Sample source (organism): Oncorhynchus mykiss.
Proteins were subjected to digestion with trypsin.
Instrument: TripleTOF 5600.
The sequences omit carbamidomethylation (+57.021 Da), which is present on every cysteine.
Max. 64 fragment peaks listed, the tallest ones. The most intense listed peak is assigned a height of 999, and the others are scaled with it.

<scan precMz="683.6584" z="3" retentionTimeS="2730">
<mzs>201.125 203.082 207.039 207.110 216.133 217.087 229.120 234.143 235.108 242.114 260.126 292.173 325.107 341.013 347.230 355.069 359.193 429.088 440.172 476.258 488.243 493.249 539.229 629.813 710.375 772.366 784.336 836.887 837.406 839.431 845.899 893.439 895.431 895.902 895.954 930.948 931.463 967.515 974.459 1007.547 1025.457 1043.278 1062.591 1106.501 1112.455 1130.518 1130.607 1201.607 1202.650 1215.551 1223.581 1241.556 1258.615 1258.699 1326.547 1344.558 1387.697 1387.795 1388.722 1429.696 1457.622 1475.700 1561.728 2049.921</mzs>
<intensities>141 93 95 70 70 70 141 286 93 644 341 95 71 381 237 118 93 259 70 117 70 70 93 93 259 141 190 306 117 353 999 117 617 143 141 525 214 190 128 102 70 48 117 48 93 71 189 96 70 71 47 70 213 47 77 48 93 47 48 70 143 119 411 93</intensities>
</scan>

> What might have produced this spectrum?
TSAVESSEGAYKEAYEISK
ID confidence: 0.99

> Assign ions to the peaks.
845.899 y15++
242.114 b3-H2O+
895.431 y16++
930.948 y17++
1561.728 y14+
839.431 y7+
260.126 b3+
836.887 y15-H2O++
234.143 y2+
710.375 y6+
347.230 y3+
1258.615 y11+
967.515 y8+
201.125 int. IS
229.120 int. VE
772.366 y14-H2O++
974.459 y18++
1201.607 y10+
235.108 int. AY
359.193 b4+
629.813 y11++
1387.697 y12+
216.133 y2-H2O+
488.243 b5+

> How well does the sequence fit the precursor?
The m/z calculates to 683.6601, so the error is -2.5 ppm.

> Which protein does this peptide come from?
14-3-3A1 protein (Q6UFZ1), residues 144 to 162 (other genes whose proteins hold it: 2).

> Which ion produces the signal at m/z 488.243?
The peak at m/z 488.243 is assigned to b5+, which represents the first 5 residues (TSAVE), charge 1+.